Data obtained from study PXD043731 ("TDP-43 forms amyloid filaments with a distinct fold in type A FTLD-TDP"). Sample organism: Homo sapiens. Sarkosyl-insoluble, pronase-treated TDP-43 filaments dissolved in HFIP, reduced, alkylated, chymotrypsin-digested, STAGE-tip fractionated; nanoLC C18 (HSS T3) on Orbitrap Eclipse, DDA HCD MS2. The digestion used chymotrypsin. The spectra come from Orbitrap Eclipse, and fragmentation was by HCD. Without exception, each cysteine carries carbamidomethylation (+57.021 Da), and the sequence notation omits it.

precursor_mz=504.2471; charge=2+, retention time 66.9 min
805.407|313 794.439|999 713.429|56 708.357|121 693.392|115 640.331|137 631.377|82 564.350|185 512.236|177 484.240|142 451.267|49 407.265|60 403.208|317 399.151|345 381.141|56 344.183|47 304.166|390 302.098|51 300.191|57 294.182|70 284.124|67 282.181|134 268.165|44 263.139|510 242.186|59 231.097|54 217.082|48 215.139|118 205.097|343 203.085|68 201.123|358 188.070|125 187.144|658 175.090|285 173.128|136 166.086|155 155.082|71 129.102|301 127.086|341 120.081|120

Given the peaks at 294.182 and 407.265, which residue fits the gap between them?
The two peaks differ by 113.083; this matches leucine or isoleucine (L/I), residue mass 113.084.

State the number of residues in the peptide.
Its length is 9 residues.

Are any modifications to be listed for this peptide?
Nope.

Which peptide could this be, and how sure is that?
AMPGEDLKF [very high]

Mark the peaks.
120.081: imm(F); 166.086: y1; 175.090: a2; 203.085: b2; 294.182: y2; 403.208: y7^2; 407.265: y3; 708.357: y6; 805.407: y7

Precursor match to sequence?
The m/z should be 504.2470 in theory, so the error is +0.3 ppm.

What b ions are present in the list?
b2.

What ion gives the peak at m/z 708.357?
Ion y6 is the peak at m/z 708.357: the last 6 residues (GEDLKF), charge 1+.